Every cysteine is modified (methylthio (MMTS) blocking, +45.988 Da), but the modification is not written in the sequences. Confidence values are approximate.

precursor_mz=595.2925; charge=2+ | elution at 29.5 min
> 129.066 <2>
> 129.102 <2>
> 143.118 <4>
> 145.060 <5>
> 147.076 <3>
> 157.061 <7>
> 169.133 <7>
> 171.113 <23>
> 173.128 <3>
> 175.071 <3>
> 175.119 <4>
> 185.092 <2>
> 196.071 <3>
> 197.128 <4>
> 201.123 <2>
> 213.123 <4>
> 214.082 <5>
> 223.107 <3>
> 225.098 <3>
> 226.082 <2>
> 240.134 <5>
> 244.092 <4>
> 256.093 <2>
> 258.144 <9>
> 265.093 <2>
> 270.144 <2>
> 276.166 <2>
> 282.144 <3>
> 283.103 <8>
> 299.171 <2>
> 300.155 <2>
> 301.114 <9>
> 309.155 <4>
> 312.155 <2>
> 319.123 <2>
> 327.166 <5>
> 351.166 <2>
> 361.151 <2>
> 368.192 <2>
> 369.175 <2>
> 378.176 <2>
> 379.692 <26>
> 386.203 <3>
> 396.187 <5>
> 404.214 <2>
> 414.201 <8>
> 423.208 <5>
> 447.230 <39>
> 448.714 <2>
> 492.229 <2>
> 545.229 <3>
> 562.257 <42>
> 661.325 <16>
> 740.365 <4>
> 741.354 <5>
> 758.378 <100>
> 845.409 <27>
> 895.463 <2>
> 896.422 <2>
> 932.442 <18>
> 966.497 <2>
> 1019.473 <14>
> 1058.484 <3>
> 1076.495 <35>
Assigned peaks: 175.119 y1, 276.166 y2, 447.230 y4, 562.257 y5, 661.325 y6, 758.378 y7, 379.692 y7++, 845.409 y8, 423.208 y8++, 932.442 y9, 1019.473 y10, 1076.495 y11, 171.113 b2, 258.144 b3, 545.229 y5-NH3, 740.365 y7-H2O, 741.354 y7-NH3, 1058.484 y11-H2O, 240.134 b3-H2O, 327.166 b4-H2O, 414.201 b5-H2O, 143.118 a2, 145.060 int(GS), 147.076 int(SS-CO), 157.061 int(SS-H2O), 169.133 int(PV-CO), 175.071 int(SS), 185.092 int(SP), 197.128 int(PV), 312.155 int(PVN[Deamidated]), 319.123 int(GSSS), 369.175 int(PVN[Deamidated]G)
Best candidate: IGSSSPVN[Deamidated]GNTR
ID confidence: confident
PTMs: deamidation on N8 | Monoisotopic mass: 1188.5735 Da | Mass error: -2.5 ppm | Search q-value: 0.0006 | Protein match: Uncharacterized protein (AXG93_593s1040, A0A176WP54) | Species: Marchantia polymorpha | Precursor neutral mass: 1188.570 Da | Residues whose order the peaks leave open: G9-N10

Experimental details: Material from Marchantia polymorpha was analysed. For digestion, trypsin was used. Mass spectrometer Orbitrap Exploris 480, fragmentation HCD.